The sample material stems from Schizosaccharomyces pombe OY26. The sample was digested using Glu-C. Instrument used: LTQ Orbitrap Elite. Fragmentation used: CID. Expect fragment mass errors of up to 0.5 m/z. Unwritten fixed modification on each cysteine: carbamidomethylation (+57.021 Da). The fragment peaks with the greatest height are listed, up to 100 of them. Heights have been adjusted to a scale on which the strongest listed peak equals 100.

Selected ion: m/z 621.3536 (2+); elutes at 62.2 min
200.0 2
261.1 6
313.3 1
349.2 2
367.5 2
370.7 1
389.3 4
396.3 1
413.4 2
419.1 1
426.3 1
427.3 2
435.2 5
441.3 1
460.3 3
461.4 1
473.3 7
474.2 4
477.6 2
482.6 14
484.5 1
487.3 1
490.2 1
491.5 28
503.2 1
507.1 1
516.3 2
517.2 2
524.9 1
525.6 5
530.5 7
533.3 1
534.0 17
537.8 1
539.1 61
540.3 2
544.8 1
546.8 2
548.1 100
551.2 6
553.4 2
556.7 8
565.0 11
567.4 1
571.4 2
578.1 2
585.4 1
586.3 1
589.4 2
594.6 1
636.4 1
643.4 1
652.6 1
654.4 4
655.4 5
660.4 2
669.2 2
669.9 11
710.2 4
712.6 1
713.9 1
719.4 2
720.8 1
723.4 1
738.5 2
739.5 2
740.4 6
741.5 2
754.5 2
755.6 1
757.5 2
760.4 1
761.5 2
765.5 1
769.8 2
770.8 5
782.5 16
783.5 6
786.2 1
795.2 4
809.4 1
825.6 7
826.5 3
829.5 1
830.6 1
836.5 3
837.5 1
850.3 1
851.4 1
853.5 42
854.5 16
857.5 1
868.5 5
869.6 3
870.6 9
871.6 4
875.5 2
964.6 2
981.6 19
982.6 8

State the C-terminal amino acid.
Glutamate (E)

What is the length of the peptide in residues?
The peptide is 10 residues long.

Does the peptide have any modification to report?
No, none to report.

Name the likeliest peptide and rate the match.
IPRWTQAKLE
P(correct): 99%

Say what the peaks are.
{"261.1": "y2+ +LE", "389.3": "y3+ +K", "460.3": "y4+ +A", "875.5": "y7+ +WTQ", "516.3": "y8++ +R", "565.0": "y9++ +P", "553.4": "b4+", "654.4": "b5+ +T", "782.5": "b6+ +Q", "853.5": "b7+ +A", "981.6": "b8+ +K", "491.5": "b8++", "548.1": "b9++ +L", "836.5": "b7-NH3+", "964.6": "b8-NH3+", "539.1": "b9-H2O++", "783.5": "b6+ 13C", "837.5": "b7-NH3+ 13C", "854.5": "b7+ 13C", "982.6": "b8+ 13C"}

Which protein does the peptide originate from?
Inorganic pyrophosphatase (ppa1, P19117), residues 51 to 60.

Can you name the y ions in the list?
y2, y3, y4, y7, y8 and y9.

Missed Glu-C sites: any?
No missed cleavages.